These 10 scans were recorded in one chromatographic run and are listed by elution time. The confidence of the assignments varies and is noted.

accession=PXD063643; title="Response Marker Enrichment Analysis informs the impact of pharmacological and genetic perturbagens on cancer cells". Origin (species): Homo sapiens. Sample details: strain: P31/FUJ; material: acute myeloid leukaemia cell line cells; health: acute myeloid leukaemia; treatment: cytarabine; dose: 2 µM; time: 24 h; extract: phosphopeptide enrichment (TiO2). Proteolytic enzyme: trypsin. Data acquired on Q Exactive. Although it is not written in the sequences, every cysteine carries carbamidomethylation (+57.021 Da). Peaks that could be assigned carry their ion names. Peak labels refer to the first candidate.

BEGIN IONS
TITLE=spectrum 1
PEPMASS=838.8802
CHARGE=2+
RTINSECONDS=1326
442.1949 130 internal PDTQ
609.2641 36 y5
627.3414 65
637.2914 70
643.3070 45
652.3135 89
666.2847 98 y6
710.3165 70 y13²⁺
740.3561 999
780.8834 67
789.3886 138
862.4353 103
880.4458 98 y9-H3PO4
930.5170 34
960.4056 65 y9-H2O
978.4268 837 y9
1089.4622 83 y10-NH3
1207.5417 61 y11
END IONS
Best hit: GSLPDTQPSQGPST[Phospho]PK - moderate; GSLPDTQPSQGPS[Phospho]TPK - very low
The doubt is over which residue is modified.
Protein's organism: Homo sapiens

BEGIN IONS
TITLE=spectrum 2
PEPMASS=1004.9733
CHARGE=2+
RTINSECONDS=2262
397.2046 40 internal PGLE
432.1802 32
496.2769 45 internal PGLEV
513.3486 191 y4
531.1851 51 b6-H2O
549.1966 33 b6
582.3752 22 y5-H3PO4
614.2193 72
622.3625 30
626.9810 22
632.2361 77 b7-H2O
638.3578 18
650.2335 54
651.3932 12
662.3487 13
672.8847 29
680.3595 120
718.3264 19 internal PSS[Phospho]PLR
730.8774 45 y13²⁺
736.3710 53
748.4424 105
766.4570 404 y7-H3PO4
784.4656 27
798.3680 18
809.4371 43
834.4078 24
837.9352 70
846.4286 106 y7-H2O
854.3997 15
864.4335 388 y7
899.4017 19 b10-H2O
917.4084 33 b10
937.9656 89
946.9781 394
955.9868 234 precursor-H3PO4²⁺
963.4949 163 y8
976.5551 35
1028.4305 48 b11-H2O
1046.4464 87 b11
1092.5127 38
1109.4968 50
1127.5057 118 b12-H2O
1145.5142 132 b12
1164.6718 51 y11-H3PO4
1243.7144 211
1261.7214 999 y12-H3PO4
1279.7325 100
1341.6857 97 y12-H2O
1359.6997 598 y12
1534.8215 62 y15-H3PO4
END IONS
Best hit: SMGTGDTPGLEVPSS[Phospho]PLRK - moderate; SMGTGDTPGLEVPS[Phospho]SPLRK - very low
The doubt is over which residue is modified.
Protein's organism: Homo sapiens

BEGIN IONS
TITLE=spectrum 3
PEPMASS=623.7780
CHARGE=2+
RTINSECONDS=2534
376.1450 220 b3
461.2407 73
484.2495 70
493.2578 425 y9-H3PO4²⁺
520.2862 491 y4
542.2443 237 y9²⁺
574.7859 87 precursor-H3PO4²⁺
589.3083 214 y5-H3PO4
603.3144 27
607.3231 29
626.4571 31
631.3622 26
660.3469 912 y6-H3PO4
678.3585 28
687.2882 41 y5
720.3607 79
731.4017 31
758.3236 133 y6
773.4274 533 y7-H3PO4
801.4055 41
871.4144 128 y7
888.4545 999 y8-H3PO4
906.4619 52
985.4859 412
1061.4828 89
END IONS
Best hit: YPDIAS[Phospho]PTFR - very high
Molecular formula: C54H80N13O19P | Protein's organism: Homo sapiens

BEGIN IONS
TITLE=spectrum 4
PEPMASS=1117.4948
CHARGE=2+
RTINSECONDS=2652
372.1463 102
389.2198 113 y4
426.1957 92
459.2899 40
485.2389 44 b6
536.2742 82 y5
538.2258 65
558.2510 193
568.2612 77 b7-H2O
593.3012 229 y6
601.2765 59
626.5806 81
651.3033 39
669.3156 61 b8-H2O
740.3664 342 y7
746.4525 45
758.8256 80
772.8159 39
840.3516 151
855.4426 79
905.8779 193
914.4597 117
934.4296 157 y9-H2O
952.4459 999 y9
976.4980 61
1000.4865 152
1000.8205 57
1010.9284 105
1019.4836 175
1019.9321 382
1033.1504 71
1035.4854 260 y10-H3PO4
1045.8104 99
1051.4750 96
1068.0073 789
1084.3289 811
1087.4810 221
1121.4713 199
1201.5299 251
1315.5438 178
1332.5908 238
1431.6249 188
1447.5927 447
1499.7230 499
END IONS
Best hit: IGGDAATTVNNST[Phospho]PDFGFGGQK - moderate; IGGDAATTVNNS[Phospho]TPDFGFGGQK - very low
The doubt is over which residue is modified.
Protein's organism: Homo sapiens

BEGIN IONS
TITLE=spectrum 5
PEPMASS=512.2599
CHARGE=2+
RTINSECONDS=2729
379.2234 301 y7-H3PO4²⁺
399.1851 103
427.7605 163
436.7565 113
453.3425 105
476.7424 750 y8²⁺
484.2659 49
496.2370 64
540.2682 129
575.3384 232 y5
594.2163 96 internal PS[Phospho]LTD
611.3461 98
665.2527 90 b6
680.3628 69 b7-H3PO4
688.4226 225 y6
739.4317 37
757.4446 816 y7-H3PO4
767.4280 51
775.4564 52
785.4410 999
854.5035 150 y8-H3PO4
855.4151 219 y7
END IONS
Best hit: APS[Phospho]LTDLVK - very high
Molecular formula: C42H75N10O17P | Protein's organism: Homo sapiens

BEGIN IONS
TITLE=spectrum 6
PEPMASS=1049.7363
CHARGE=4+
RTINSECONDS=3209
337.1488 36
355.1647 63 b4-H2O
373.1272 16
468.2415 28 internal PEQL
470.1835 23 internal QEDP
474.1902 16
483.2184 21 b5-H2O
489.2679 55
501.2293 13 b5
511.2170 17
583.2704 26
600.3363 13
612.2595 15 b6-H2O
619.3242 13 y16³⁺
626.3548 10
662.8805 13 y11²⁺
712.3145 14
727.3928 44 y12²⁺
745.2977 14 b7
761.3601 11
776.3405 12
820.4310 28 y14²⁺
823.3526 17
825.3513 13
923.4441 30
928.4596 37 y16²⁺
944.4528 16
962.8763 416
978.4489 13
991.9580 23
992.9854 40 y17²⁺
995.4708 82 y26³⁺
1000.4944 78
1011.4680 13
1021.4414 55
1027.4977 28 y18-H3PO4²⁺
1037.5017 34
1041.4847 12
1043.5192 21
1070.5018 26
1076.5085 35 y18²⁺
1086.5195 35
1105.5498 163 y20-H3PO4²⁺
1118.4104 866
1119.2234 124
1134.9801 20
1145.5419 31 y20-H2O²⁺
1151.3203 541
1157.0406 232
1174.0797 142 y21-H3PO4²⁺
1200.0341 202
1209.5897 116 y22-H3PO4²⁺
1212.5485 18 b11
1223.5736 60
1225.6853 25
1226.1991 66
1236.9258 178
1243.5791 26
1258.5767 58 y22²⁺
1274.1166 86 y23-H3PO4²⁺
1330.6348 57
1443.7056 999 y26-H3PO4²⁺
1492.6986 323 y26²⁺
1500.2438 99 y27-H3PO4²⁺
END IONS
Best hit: EAATQEDPEQLPELEAHGVS[Phospho]ESEGEERPVAEEEILLR - high; EAATQEDPEQLPELEAHGVSES[Phospho]EGEERPVAEEEILLR - very low
The doubt is over which residue is modified.
Molecular formula: C173H276N47O72P | Protein's organism: Homo sapiens

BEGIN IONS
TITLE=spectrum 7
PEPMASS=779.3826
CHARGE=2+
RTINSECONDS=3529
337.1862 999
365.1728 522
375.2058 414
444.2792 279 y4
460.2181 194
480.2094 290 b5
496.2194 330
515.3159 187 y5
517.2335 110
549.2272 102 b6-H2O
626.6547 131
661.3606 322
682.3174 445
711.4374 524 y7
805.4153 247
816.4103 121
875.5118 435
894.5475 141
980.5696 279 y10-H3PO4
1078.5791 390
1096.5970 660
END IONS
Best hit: [Gln->pyro-Glu]-QPGVDSLS[Phospho]PVASLPK - low; [Gln->pyro-Glu]-QPGVDS[Phospho]LSPVASLPK - very low
The doubt is over which residue is modified.
Protein's organism: Homo sapiens

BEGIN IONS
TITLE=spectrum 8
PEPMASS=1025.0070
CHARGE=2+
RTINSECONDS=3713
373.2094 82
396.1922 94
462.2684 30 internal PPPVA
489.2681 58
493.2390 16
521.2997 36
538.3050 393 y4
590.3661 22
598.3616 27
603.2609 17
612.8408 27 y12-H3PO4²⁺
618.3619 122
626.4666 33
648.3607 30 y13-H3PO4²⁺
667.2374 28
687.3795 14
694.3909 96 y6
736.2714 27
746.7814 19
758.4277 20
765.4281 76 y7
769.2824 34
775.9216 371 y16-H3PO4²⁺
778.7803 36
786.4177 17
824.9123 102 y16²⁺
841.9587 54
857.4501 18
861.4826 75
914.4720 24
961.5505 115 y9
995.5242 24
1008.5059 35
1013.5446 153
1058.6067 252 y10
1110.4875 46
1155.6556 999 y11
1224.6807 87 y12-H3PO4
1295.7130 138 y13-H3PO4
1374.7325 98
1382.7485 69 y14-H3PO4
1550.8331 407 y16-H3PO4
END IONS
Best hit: ATDIPASAS[Phospho]PPPVAGVPFFK - very high
Molecular formula: C93H142N21O29P | Protein's organism: Homo sapiens

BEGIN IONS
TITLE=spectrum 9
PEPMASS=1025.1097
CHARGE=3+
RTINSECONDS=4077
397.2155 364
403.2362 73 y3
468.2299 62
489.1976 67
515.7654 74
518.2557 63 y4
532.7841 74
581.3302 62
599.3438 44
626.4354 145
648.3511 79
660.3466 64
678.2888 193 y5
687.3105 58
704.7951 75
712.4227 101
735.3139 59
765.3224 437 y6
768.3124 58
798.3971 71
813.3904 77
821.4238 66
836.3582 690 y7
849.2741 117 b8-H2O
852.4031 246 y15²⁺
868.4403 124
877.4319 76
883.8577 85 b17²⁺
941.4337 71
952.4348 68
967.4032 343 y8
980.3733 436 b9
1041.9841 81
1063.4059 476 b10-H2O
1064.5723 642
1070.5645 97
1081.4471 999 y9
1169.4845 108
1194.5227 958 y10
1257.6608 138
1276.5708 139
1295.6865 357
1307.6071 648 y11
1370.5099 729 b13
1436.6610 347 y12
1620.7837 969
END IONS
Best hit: HTSS[Phospho]TDGTITSSDPGLEILNMASCDLDR - very low; HTS[Phospho]STDGTITSSDPGLEILNMASCDLDR - very low; HT[Phospho]SSTDGTITSSDPGLEILNMASCDLDR - very low; HTSST[Phospho]DGTITSSDPGLEILNMASCDLDR - very low
The doubt is over which residue is modified.
Protein's organism: Homo sapiens

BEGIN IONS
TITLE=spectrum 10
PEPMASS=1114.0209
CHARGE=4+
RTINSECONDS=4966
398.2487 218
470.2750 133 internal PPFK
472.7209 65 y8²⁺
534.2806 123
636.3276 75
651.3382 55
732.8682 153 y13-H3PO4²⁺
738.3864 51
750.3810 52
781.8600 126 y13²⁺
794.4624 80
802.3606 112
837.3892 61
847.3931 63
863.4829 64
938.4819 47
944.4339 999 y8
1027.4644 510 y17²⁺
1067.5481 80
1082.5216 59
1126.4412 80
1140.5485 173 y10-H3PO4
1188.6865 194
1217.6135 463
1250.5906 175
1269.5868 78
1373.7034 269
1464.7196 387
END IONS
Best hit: [Gln->pyro-Glu]-QVVPPFKPNISGEFGLDNFDSQFTNEPVQLT[Phospho]PDDDDIVR - low